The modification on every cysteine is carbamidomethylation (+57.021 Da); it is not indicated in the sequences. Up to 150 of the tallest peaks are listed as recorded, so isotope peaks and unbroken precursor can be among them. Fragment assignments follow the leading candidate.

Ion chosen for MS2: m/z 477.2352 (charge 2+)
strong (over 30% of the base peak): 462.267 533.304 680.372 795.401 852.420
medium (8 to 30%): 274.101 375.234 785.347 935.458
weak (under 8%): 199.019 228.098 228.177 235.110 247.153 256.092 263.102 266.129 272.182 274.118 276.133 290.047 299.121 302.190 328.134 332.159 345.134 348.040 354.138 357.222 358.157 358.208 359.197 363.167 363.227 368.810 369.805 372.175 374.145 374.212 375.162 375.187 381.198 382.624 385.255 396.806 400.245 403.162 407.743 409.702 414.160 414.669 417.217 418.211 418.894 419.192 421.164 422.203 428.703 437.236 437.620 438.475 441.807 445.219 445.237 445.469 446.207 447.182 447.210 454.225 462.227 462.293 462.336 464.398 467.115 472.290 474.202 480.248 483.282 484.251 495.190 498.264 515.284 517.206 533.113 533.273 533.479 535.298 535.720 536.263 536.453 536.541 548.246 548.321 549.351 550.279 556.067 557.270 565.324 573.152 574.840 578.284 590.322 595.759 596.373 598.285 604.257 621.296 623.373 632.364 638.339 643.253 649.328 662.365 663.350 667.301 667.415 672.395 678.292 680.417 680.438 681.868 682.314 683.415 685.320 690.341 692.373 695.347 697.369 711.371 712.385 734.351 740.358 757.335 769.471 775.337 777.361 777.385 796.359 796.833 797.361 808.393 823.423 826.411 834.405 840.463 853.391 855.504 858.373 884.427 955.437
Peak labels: 256.092 b3-H2O, 263.102 internal DF, 274.101 b3, 357.222 y3-H2O, 358.208 y3-NH3, 375.234 y3, 403.162 b4-H2O, 445.237 y4-NH3, 462.267 y4, 474.202 b5-H2O, 533.304 y5, 662.365 y6-H2O, 663.350 y6-NH3, 680.372 y6, 777.385 y7-H2O, 795.401 y7, 834.405 y8-H2O, 852.420 y8
Leading candidate: TGDFASSLR
Chance of being right: 99%
Species: Caulobacter vibrioides | Order not fixed by the main ion series: S7-R9

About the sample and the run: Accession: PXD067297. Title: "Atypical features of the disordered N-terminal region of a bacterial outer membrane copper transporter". Sample organism: Caulobacter vibrioides NA1000. Experimental condition: strain: NA1000; medium: PYE. Proteolysis was carried out with trypsin. Mass spectrometer: timsTOF Pro.